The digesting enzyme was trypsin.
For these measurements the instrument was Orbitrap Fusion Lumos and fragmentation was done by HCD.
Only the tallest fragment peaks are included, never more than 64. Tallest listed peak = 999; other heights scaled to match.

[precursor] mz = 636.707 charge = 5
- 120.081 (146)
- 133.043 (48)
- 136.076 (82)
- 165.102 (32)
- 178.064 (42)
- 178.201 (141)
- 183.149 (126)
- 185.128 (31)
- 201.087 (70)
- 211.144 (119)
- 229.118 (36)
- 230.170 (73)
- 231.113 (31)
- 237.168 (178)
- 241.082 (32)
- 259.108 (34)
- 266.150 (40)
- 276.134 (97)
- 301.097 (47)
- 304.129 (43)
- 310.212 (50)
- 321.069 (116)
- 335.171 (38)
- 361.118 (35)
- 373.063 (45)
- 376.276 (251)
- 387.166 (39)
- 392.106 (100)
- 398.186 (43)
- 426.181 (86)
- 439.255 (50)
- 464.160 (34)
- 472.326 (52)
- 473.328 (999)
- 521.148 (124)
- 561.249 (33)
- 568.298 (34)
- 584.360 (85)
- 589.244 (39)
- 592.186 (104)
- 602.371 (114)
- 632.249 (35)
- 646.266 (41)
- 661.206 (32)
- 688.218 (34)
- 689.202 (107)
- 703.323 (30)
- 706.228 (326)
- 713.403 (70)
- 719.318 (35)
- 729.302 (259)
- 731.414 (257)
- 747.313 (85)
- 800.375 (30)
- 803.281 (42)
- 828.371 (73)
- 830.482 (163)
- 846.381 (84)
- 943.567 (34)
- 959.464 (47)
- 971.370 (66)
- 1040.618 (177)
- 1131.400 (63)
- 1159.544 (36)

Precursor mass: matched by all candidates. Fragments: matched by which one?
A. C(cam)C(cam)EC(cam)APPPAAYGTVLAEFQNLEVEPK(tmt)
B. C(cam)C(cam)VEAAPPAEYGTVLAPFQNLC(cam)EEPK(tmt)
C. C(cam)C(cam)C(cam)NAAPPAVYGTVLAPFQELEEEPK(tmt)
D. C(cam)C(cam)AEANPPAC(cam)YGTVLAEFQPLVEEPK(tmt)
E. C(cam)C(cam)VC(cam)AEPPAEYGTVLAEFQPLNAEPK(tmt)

D, which is C(cam)C(cam)AEANPPAC(cam)YGTVLAEFQPLVEEPK(tmt). Matched b and y ion counts: 7 for A, 6 for B, 6 for C, 16 for D and 5 for E.

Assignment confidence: confident
What each peak is: 120.081 Imm-F; 133.043 a1; 136.076 Imm-Y; 183.149 int(PL-CO); 185.128 int(LA); 201.087 int(AE); 211.144 int(PL); 229.118 int(VE); 230.170 intact tag; 237.168 y2++; 266.150 int(PPA); 276.134 int(FQ); 310.212 int(PLV); 321.069 b2; 361.118 int(C(cam)AE); 376.276 y1; 392.106 b3; 426.181 int(PPAC(cam)); 439.255 int(PLVE); 473.328 y2; 521.148 b4; 568.298 int(PLVEE); 584.360 y3-H2O; 589.244 int(PPAC(cam)Y); 592.186 b5; 602.371 y3; 646.266 int(PPAC(cam)YG); 688.218 b6-H2O; 689.202 b6-NH3; 706.228 b6; 713.403 y4-H2O; 731.414 y4; 803.281 b7; 830.482 y5; 943.567 y6; 971.370 b9; 1040.618 y7; 1131.400 b10